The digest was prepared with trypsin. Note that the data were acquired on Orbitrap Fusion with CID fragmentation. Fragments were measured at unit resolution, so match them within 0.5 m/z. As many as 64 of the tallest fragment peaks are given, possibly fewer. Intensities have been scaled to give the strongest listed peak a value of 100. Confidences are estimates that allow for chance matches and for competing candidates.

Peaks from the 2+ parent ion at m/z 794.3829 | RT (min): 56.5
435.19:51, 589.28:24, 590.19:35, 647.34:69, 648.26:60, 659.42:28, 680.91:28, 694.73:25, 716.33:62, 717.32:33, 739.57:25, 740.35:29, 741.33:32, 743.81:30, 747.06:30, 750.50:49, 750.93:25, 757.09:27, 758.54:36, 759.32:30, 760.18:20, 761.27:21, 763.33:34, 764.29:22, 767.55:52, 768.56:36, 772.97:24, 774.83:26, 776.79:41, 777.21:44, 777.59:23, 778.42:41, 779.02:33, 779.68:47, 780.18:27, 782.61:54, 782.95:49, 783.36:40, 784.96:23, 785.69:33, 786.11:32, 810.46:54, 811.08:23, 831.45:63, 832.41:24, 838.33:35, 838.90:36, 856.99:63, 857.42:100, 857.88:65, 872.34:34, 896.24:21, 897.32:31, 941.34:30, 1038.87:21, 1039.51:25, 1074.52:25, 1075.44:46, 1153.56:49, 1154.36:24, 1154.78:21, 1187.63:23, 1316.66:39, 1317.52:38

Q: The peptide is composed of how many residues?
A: It contains 15 residues.

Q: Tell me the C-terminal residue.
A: K, lysine.

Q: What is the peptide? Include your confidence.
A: TGIYDDLYGGDSLAK
How sure: secure, 99%
Lower-ranked matches: none

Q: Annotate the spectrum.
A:
| m/z | ion |
|---|---|
| 647.34 | y7 |
| 810.46 | y8 |
| 1153.56 | y11 |
| 1316.66 | y12 |
| 743.81 | y14^2+ |
| 435.19 | b4 |
| 941.34 | b8 |
| 785.69 | p-18^2+ |
| 1154.36 | y11 isotope |
| 1317.52 | y12 isotope |

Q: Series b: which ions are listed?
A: b4 and b8.

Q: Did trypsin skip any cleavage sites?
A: None were missed.

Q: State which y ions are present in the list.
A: y7, y8, y11, y12 and y14.